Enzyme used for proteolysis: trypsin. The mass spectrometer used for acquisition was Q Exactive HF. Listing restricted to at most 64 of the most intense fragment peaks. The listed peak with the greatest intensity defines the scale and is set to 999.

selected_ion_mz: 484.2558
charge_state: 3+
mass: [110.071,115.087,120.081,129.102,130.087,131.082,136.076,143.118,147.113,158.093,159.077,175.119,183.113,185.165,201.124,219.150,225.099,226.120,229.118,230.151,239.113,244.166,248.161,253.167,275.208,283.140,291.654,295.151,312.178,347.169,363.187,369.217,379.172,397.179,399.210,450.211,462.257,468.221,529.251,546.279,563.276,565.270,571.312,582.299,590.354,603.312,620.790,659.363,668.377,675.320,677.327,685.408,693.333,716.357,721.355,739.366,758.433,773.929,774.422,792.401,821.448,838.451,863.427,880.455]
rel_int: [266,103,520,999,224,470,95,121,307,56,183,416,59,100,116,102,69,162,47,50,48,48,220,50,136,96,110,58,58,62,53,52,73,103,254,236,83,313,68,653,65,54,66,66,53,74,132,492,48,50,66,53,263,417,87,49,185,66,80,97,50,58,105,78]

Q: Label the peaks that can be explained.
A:
ion	m/z
y1	175.119
y2	312.178
y3	399.210
y4	546.279
y5	659.363
y6	758.433
b2	159.077
b4	397.179
b5	468.221
b6	565.270
b6(2+)	283.140
b7	693.333
b7(2+)	347.169
b8	792.401
y1-NH3	158.093
y2-NH3	295.151
y4-NH3	529.251
b4-H2O	379.172
b5-H2O	450.211
b7-H2O	675.320
a2	131.082
int. SH	225.099
int. PQ	226.120
int. HT	239.113
imm(H)	110.071
imm(F)	120.081

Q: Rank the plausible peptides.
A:
#1 ASHTAPQVLFSHR, probability 99%

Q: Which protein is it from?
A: Actin-related protein 2/3 complex subunit 2 (ARPC2, O15144), residues 191 to 203.

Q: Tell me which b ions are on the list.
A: b2, b4, b5, b6, b7 and b8.

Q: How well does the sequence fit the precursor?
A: The calculated m/z comes out at 484.2565, for an error of -1.5 ppm.